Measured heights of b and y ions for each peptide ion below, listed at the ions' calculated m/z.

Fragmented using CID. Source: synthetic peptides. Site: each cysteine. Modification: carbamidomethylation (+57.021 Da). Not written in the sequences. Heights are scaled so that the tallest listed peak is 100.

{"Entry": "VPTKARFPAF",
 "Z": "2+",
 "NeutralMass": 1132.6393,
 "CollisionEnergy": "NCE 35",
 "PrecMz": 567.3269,
 "mz": [197.128, 298.176, 327.208, 334.176, 418.742, 426.271, 449.269, 469.266, 481.245, 484.787, 497.308, 517.793, 637.346, 653.409, 708.383, 800.478, 836.478, 937.525, 968.568, 1034.578],
 "relInt": [2, 2, 3, 4, 6, 4, 3, 16, 4, 14, 2, 100, 6, 3, 28, 7, 12, 18, 2, 2],
 "ion": ["b2", "b3", "b6++", "y3", "y7++", "b4", "b8++", "y8++", "y4", "b9++", "b5", "y9++", "y5", "b6", "y6", "b7", "y7", "y8", "b9", "y9"]}

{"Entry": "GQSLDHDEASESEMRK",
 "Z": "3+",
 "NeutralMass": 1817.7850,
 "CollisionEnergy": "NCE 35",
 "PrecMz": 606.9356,
 "mz": [186.087, 217.631, 273.119, 303.214, 325.668, 377.162, 390.189, 433.705, 434.254, 469.224, 477.202, 501.230, 520.718, 533.745, 563.297, 585.239, 591.259, 628.755, 650.329, 659.788, 693.276, 717.302, 753.316, 758.796, 773.844, 779.372, 817.360, 836.847, 866.404, 881.389, 882.359, 937.441, 953.396, 1066.483, 1169.471],
 "relInt": [3, 2, 1, 1, 5, 2, 2, 4, 7, 5, 1, 4, 13, 8, 9, 16, 9, 4, 20, 20, 2, 25, 7, 2, 30, 5, 100, 10, 4, 1, 5, 4, 3, 4, 2],
 "ion": ["b2", "y3++", "b3", "y2", "y5++", "b7++", "y6++", "y7++", "y3", "y8++", "b9++", "b5", "b10++", "y9++", "y4", "b11++", "y10++", "b12++", "y5", "y11++", "b13++", "y12++", "b7", "b14++", "y13++", "y6", "y14++", "b15++", "y7", "y15++", "b8", "y8", "b9", "y9", "b11"]}

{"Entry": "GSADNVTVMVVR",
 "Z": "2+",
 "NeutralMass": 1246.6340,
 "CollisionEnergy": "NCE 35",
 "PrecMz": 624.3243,
 "mz": [274.187, 331.125, 373.256, 445.168, 504.296, 516.779, 544.236, 552.298, 595.814, 603.365, 645.284, 704.412, 744.352, 803.481, 875.393, 917.524, 974.461, 1032.551, 1073.530],
 "relInt": [12, 3, 15, 3, 52, 2, 25, 7, 2, 18, 4, 100, 16, 15, 7, 8, 8, 6, 6],
 "ion": ["y2", "b4", "y3", "b5", "y4", "y9++", "b6", "y10++", "y11++", "y5", "b7", "y6", "b8", "y7", "b9", "y8", "b10", "y9", "b11"]}

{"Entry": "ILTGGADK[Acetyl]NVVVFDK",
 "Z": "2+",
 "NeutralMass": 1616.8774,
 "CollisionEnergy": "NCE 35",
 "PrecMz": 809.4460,
 "mz": [262.140, 328.223, 385.245, 399.721, 409.208, 442.266, 495.785, 508.277, 513.303, 555.811, 588.817, 605.346, 607.345, 617.327, 628.330, 645.838, 678.880, 696.362, 706.413, 736.393, 752.904, 798.436, 820.456, 912.479, 990.562, 1011.547, 1105.589, 1110.615, 1176.626, 1209.684, 1233.647, 1290.669, 1356.752, 1391.717, 1471.779],
 "relInt": [6, 3, 1, 1, 36, 1, 7, 35, 3, 1, 2, 1, 24, 3, 6, 9, 3, 100, 5, 3, 8, 5, 13, 2, 11, 13, 17, 18, 7, 23, 9, 14, 9, 12, 4],
 "ion": ["y2", "b3", "b4", "b8++", "y3", "b5", "y8++", "y4", "b6", "b11++", "y10++", "b12++", "y5", "y11++", "b7", "y12++", "b13++", "y13++", "y6", "b14++", "y14++", "b8", "y7", "b9", "y8", "b10", "y9", "b11", "y10", "b12", "y11", "y12", "b13", "y13", "b14"]}

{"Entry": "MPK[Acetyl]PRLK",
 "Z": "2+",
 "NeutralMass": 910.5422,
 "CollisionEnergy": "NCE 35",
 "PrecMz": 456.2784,
 "mz": [147.113, 229.101, 260.197, 326.684, 342.232, 383.226, 390.758, 399.206, 496.259, 513.351, 652.360, 683.456, 765.444, 780.509],
 "relInt": [1, 2, 1, 11, 24, 3, 100, 38, 2, 50, 6, 18, 3, 28],
 "ion": ["y1", "b2", "y2", "b5++", "y5++", "b6++", "y6++", "b3", "b4", "y4", "b5", "y5", "b6", "y6"]}

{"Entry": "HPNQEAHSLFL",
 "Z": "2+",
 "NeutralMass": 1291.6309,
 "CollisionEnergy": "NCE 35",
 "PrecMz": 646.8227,
 "mz": [235.119, 279.170, 303.635, 339.154, 392.254, 407.683, 451.199, 472.745, 479.286, 507.741, 529.767, 578.293, 581.275, 606.263, 616.345, 677.300, 687.382, 814.359, 816.425, 901.391, 944.484, 1014.475, 1058.526, 1155.579],
 "relInt": [13, 9, 2, 1, 1, 9, 26, 1, 3, 41, 3, 35, 100, 10, 8, 15, 5, 12, 1, 6, 2, 7, 17, 4],
 "ion": ["b2", "y2", "b5++", "b6++", "y3", "b7++", "b8++", "y8++", "y4", "b9++", "y9++", "y10++", "b10++", "b5", "y5", "b6", "y6", "b7", "y7", "b8", "y8", "b9", "y9", "y10"]}

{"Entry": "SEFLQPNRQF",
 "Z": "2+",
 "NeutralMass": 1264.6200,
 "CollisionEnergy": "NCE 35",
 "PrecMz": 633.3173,
 "mz": [217.082, 294.145, 364.150, 395.204, 450.246, 451.746, 477.234, 486.749, 525.280, 550.778, 564.289, 605.293, 661.342, 789.400, 816.389, 902.484, 972.490, 1049.553, 1100.548],
 "relInt": [4, 3, 20, 1, 4, 1, 23, 4, 15, 34, 1, 41, 100, 21, 2, 6, 9, 4, 1],
 "ion": ["b2", "y2", "b3", "y6++", "y3", "y7++", "b4", "b8++", "y8++", "b9++", "y4", "b5", "y5", "y6", "b7", "y7", "b8", "y8", "b9"]}

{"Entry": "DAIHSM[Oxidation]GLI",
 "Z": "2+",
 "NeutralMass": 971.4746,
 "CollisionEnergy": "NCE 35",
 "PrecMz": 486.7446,
 "mz": [187.071, 245.186, 300.155, 302.207, 364.655, 393.713, 421.197, 437.214, 536.275, 671.282, 673.334, 728.303, 786.418, 841.387],
 "relInt": [2, 4, 2, 3, 3, 25, 100, 2, 2, 6, 6, 10, 9, 84],
 "ion": ["b2", "y2", "b3", "y3", "b7++", "y7++", "b8++", "b4", "y5", "b6", "y6", "b7", "y7", "b8"]}

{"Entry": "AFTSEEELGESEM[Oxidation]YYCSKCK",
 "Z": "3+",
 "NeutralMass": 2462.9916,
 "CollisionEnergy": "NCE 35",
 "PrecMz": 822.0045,
 "mz": [320.160, 504.717, 536.235, 578.235, 642.757, 665.278, 686.273, 750.794, 779.305, 794.320, 835.847, 900.368, 907.404, 964.889, 1029.411, 1072.927, 1093.468, 1123.450, 1196.984],
 "relInt": [4, 1, 2, 2, 2, 2, 9, 7, 42, 27, 13, 16, 7, 41, 23, 41, 1, 100, 1],
 "ion": ["b3", "y7++", "b5", "y8++", "y9++", "b6", "y10++", "y11++", "y12++", "b7", "y13++", "y14++", "b8", "y15++", "y16++", "y17++", "b10", "y18++", "y19++"]}

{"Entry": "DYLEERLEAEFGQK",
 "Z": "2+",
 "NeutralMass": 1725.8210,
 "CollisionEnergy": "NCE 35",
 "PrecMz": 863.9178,
 "mz": [279.098, 332.193, 392.182, 479.261, 539.288, 603.809, 608.304, 624.791, 668.331, 679.341, 724.873, 790.865, 806.368, 808.384, 919.452, 921.468, 1048.495, 1077.569, 1119.532, 1206.611, 1248.574, 1335.654, 1395.643, 1452.664, 1580.723],
 "relInt": [2, 7, 2, 22, 3, 10, 6, 2, 3, 16, 7, 2, 100, 8, 5, 5, 26, 6, 14, 5, 45, 3, 15, 9, 14],
 "ion": ["b2", "y3", "b3", "y4", "y9++", "y10++", "y5", "b10++", "y11++", "y6", "y12++", "b13++", "b6", "y7", "b7", "y8", "b8", "y9", "b9", "y10", "b10", "y11", "b11", "b12", "b13"]}

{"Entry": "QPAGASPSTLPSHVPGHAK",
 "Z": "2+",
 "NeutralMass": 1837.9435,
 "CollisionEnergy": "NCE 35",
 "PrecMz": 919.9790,
 "mz": [509.283, 608.352, 664.359, 707.875, 771.905, 807.423, 832.442, 846.926, 855.950, 929.495, 1042.579, 1327.712, 1330.675, 1414.744],
 "relInt": [100, 14, 29, 14, 29, 36, 7, 36, 14, 64, 7, 36, 21, 7],
 "ion": ["y5", "y6", "y13++", "y14++", "y16++", "y17++", "y8", "b18++", "y18++", "y9", "y10", "y13", "b14", "y14"]}